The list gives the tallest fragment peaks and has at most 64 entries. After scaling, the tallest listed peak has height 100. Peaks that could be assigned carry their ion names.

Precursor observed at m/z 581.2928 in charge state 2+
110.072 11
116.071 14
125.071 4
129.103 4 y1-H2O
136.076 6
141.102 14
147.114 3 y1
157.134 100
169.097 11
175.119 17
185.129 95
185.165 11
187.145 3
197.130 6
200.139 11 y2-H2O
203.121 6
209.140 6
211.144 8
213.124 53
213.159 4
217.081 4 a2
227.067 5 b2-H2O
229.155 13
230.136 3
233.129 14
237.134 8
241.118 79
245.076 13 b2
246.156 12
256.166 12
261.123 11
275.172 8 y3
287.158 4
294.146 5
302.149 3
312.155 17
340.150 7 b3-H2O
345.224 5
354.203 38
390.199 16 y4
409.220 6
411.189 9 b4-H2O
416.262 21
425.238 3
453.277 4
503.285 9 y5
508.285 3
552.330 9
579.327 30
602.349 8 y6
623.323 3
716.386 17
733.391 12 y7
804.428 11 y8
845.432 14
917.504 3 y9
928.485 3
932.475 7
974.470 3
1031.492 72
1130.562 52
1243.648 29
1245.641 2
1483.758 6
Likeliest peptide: EDIAMVLN[Deamidated]GAK (prob. 0.90)
Mods: deamidation on N8; Molecular formula: C49H84N12O18S; Monoisotopic mass: 1160.5747 Da; Error: -3.2 ppm; Cleavages seen: 8 of 10; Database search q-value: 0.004; Protein: ATP-dependent helicase/nuclease subunit A (addA, P23478); Position in protein: 224-234

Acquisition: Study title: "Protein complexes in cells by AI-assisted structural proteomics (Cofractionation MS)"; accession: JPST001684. Sample source (organism): Bacillus subtilis subsp. subtilis str. 168. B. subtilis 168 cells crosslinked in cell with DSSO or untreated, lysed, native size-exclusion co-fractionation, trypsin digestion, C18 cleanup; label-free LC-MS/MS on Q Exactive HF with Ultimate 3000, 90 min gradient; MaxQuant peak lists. The sample: strain: 168. Proteins were cut into peptides with trypsin.